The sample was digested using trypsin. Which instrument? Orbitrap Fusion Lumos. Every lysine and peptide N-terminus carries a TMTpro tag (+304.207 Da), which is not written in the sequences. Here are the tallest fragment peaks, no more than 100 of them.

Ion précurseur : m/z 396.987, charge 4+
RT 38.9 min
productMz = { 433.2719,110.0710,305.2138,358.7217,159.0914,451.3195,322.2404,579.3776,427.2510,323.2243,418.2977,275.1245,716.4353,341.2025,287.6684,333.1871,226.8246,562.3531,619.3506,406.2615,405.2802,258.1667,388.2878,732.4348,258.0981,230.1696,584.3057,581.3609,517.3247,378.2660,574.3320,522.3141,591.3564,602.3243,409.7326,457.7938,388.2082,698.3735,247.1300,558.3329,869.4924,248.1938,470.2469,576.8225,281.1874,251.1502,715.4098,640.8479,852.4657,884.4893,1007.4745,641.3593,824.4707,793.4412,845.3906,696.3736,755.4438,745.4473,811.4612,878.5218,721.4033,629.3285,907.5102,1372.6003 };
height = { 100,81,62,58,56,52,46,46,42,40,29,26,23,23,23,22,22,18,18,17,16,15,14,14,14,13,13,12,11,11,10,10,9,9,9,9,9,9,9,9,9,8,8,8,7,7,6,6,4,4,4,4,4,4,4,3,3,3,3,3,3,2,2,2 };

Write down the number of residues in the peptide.
The peptide has 7 residues.

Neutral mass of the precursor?
With 1.00728 as the proton mass, (m/z − 1.00728) × 4 = 1583.919 Da.

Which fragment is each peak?
433.2719,b(1)
110.0710,immonium H
305.2138,whole tag
358.7217,y(3)^2
159.0914,immonium W
451.3195,y(1)
579.3776,y(2)
427.2510,y(4)^2
275.1245,HH internal
716.4353,y(3)
562.3531,y(2)-NH3
619.3506,b(2)
405.2802,a(1)
732.4348,b(3)
591.3564,a(2)
602.3243,b(2)-NH3
388.2082,IHH internal
247.1300,HH-CO internal
869.4924,b(4)
251.1502,IH internal
715.4098,b(3)-NH3
852.4657,b(4)-NH3

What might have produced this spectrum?
QWIHHQK
Confidence: 99%